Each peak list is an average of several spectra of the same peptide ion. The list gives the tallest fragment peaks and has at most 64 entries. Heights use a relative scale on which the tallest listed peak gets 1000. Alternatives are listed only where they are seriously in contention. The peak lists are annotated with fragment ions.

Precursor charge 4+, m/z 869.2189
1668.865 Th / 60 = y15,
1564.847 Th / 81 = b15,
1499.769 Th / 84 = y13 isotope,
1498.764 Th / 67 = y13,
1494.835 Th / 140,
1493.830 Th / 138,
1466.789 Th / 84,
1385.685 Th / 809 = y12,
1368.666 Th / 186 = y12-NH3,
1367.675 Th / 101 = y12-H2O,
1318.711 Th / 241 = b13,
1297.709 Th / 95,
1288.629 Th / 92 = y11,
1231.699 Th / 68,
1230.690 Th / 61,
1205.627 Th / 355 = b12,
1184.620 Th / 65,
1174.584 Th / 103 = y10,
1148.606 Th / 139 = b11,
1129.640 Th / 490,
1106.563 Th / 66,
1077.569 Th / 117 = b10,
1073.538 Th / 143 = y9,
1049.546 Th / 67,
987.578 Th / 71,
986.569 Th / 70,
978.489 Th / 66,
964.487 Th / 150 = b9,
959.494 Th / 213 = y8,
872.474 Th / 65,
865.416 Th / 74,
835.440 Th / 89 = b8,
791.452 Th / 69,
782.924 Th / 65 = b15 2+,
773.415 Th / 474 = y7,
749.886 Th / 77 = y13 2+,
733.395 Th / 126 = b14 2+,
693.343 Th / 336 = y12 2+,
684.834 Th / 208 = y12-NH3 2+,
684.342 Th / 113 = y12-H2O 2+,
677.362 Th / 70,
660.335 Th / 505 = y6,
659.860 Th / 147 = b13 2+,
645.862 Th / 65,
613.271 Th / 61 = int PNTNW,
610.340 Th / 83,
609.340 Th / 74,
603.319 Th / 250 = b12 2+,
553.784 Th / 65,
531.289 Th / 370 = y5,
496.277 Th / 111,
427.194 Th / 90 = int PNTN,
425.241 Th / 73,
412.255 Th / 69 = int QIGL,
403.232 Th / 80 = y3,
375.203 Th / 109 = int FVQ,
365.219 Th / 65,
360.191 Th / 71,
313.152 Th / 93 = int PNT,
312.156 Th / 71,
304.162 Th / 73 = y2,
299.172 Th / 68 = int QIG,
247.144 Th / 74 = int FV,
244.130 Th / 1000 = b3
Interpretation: VSGNIHNIELAGIFVQIGLLPNTNWLEGAVER
Estimated confidence: 0.99
Formula: C157H249N43O46 | Monoisotopic mass: 3472.8467 Da | Intensity explained: 75% | Order taken from the database: V1-G3, N4-I8, Q16-I17, G18-L19, G28-A29, E31-R32

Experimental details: The sample under study is from Escherichia coli. Note that fragmentation was by HCD.